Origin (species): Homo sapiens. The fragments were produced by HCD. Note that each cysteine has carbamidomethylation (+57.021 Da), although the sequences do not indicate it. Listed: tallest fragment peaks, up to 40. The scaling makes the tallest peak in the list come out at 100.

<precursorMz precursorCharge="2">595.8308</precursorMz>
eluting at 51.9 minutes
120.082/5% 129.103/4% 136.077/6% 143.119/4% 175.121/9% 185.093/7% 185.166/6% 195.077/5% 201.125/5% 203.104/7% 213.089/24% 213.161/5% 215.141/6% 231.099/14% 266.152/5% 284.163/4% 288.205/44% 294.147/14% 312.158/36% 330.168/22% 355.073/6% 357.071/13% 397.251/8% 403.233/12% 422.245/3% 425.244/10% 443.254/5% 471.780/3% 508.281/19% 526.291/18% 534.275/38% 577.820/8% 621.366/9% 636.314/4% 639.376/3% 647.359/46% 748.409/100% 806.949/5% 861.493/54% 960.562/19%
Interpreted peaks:
y1: 175.121
internal VL-CO: 185.166
internal TV: 201.125
a2: 203.104
b2-H2O: 213.089
internal VL: 213.161
internal LT: 215.141
b2: 231.099
y2: 288.205
b3-H2O: 312.158
b3: 330.168
y3: 403.233
y7-H2O(2+): 422.245
b4-H2O: 425.244
b4: 443.254
y8-H2O(2+): 471.780
b5-H2O: 526.291
y4: 534.275
b6-H2O: 639.376
y5: 647.359
y6: 748.409
y7: 861.493
y8: 960.562
Ranking: {"ETVLTIMDIR": "confident, 99%"}
Calculated mass: 1189.6377 Da | Precursor mass error: +7.9 ppm | Bond coverage: 8 of 9 | Taxon: Homo sapiens | Measured neutral mass: 1189.647 Da | Order not shown by the fragments: E1-T2